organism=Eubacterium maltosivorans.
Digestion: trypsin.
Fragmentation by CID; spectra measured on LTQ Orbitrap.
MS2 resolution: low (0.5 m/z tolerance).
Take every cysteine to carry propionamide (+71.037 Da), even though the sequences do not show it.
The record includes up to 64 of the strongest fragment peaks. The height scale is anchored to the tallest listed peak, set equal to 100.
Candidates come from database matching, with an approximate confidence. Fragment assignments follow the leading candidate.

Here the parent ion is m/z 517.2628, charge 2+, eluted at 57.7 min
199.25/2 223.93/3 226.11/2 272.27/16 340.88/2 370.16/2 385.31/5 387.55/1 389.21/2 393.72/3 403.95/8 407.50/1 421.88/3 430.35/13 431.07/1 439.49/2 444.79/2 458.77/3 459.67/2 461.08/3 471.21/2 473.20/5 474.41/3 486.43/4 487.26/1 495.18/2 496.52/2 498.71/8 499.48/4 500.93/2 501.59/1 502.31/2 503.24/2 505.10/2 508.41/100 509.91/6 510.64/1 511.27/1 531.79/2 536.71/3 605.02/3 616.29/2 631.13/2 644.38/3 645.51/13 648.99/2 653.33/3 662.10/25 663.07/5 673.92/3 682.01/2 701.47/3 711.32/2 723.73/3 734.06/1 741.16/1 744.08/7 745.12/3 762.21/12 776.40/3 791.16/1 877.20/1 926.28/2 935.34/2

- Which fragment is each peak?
  272.27: y2
385.31: y3
430.35: y7-H2O^2
502.31: b5-H2O
508.41: precursor-H2O^2
645.51: y5
762.21: b7
776.40: y6

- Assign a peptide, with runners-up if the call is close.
  VGTMMEIPR
Match confidence: very high
Not ruled out: none in contention

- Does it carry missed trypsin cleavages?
  Missed cleavages: none.

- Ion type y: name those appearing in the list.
  y2, y3, y5 and y6.